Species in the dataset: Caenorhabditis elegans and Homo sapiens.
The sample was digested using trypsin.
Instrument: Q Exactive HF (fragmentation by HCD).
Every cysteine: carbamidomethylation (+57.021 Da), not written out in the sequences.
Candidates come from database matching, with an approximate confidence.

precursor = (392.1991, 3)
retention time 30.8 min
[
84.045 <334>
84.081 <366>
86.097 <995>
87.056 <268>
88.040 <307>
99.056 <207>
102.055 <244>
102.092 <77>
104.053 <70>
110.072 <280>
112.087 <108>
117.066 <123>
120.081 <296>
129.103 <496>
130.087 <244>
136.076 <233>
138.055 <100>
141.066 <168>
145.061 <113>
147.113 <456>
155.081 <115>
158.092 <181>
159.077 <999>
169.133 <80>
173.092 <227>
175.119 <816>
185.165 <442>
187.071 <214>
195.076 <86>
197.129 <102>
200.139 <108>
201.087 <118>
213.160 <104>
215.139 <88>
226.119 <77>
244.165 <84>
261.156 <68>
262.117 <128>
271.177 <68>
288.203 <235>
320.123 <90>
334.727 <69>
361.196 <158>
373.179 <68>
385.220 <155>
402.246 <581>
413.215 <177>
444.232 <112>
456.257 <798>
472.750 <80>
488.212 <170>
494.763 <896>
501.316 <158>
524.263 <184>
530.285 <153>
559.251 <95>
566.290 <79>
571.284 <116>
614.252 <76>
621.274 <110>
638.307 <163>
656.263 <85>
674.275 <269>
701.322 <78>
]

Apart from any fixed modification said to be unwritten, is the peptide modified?
Nope.

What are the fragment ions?
175.12  y1 +R
288.20  y2 +L
402.25  y3 +N
501.32  y4 +V
494.76  y8++
530.29  y9++ +A
187.07  b2 +DA
559.25  b5 +TRD
674.28  b6 +D
158.09  y1-NH3
271.18  y2-NH3
385.22  y3-NH3
656.26  b6-H2O
88.04  a1
159.08  a2
155.08  internal AT-H2O
173.09  internal AT
488.21  internal TRDD
86.10  imm. L/I
87.06  imm. N
112.09  imm. R-NH3

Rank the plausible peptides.
DATRDDVNLR [0.99]

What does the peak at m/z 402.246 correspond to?
m/z 402.246: y3, the last 3 residues (NLR), charge 1+.

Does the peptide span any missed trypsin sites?
Total missed: 1 (after R4).

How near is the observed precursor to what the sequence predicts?
Theoretical m/z 392.1985; mass error +1.4 ppm.

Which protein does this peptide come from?
Eukaryotic translation initiation factor 4E-3 (ife-3, O61955, Caenorhabditis elegans), residues 167 to 176.